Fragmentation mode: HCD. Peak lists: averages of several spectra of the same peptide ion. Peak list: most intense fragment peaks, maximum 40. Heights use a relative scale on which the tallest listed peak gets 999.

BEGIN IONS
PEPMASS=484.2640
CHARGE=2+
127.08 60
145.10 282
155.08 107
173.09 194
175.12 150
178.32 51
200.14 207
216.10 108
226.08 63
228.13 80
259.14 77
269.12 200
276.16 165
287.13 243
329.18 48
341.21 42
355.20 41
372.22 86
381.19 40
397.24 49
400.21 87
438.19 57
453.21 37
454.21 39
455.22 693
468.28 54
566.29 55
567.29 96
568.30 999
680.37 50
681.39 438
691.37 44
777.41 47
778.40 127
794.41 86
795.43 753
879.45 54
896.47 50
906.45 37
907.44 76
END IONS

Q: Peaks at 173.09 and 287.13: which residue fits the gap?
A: The two peaks differ by 114.04; this matches asparagine (N), residue mass 114.04.

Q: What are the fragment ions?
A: 175.12 is y1 +R, 276.16 is y2 +T, 455.22 is y3 +Y[Oxidation], 568.30 is y4 +L, 681.39 is y5 +L, 795.43 is y6 +N, 896.47 is y7 +T, 173.09 is b2 +AT, 287.13 is b3 +N, 400.21 is b4 +L, 438.19 is y3-NH3, 778.40 is y6-NH3, 879.45 is y7-NH3, 155.08 is b2-H2O, 269.12 is b3-H2O, 145.10 is a2, 259.14 is a3, 372.22 is a4, 200.14 is internal-NL-CO, 216.10 is internal-TN, 228.13 is internal-NL, 329.18 is internal-TNL, 341.21 is internal-NLL

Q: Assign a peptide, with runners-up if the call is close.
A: {"ATNLLY[Oxidation]TR": "firm"}